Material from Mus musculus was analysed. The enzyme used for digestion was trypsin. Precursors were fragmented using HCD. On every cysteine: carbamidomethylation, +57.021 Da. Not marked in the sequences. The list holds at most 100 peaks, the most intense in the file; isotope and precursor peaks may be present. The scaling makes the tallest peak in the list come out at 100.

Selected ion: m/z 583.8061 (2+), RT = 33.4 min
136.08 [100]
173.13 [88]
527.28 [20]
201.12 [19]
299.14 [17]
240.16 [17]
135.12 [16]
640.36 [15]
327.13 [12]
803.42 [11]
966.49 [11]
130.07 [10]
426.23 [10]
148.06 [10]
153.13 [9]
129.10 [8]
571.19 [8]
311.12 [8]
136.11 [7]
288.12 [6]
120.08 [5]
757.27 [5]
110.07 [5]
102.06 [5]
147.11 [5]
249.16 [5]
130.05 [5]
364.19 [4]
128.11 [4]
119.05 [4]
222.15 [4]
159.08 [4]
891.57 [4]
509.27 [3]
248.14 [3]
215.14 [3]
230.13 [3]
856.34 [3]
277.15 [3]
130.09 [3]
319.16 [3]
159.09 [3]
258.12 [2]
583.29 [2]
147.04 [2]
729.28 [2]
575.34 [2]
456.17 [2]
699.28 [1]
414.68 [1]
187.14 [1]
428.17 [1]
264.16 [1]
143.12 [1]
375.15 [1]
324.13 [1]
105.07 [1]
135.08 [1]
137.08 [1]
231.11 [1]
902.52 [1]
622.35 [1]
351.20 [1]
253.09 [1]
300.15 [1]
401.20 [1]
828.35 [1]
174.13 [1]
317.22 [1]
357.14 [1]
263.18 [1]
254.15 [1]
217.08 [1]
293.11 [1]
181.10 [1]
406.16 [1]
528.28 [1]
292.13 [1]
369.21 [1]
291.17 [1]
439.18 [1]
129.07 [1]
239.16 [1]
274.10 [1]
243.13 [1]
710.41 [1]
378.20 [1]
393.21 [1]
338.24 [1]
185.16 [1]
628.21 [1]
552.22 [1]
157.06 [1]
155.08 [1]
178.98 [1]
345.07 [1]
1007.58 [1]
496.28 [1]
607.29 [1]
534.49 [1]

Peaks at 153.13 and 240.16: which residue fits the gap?
The separation is 87.03, consistent with serine (S) at residue mass 87.03.

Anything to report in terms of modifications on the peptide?
Yes. On the peptide: a heavy SILAC label on K10.

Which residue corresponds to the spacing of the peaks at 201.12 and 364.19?
Difference 163.07, in line with tyrosine (Y) (residue mass 163.06).

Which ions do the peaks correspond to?
153.13 [y1]; 240.16 [y2]; 369.21 [y3]; 426.23 [y4]; 527.28 [y5]; 640.36 [y6]; 803.42 [y7]; 966.49 [y8]; 201.12 [b2]; 364.19 [b3]; 135.12 [y1-H2O]; 136.11 [y1-NH3]; 222.15 [y2-H2O]; 351.20 [y3-H2O]; 509.27 [y5-H2O]; 622.35 [y6-H2O]; 393.21 [y7-H2O 2+]; 173.13 [a2]; 159.08 [int TG]; 187.14 [int IT-CO]; 215.14 [int IT]; 217.08 [int ES]; 249.16 [int IY-CO]; 274.10 [int GES]; 277.15 [int IY]; 288.12 [int TGE]; 299.14 [int YY-CO]; 327.13 [int YY]; 375.15 [int TGES]; 378.20 [int YIT]; 401.20 [int ITGE]; 102.06 [imm. E]; 136.08 [imm. Y]; 137.08 [imm. Y 13C]; 174.13 [a2 13C]; 528.28 [y5 13C]

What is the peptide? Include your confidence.
SIYYITGESK(+6)
Chance of being right: 99%
Not ruled out: none close

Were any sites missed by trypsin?
No, none.

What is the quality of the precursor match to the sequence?
The mass error is +1.2 ppm, as the calculated m/z is 583.8054.

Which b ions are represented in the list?
b2 and b3.